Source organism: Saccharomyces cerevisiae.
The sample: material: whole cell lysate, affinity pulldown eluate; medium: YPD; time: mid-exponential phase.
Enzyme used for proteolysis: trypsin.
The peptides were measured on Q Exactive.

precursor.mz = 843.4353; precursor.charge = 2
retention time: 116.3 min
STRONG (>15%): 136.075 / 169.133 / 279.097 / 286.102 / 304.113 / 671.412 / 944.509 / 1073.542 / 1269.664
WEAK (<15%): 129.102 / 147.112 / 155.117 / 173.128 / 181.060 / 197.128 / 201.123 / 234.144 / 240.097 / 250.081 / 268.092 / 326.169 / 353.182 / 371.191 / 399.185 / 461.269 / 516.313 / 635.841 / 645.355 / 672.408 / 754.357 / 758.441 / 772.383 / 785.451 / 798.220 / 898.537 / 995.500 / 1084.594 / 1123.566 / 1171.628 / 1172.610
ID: ESSIPVEGELEQLQK (high)
Chemical formula: C72H120N18O28
Share of listed intensity explained: 64%
Protein: Metal resistance protein YCF1 (YCF1, P39109)
Position in protein: 876-890
Taxon: Saccharomyces cerevisiae
Precursor neutral mass: 1684.856 Da
Residues the ladder does not order: E1-S3, G8-E9, Q12-Q14
Peak labels:
129.102: y1-H2O
147.112: y1
169.133: int. PV-CO
173.128: int. SI-CO
197.128: int. PV
201.123: int. SI
286.102: b3-H2O
304.113: b3
326.169: int. PVE
353.182: int. LEQ-H2O
371.191: int. LEQ
399.185: b4-H2O
516.313: y4
645.355: y5
758.441: y6
944.509: y8
1073.542: y9
1172.610: y10
1269.664: y11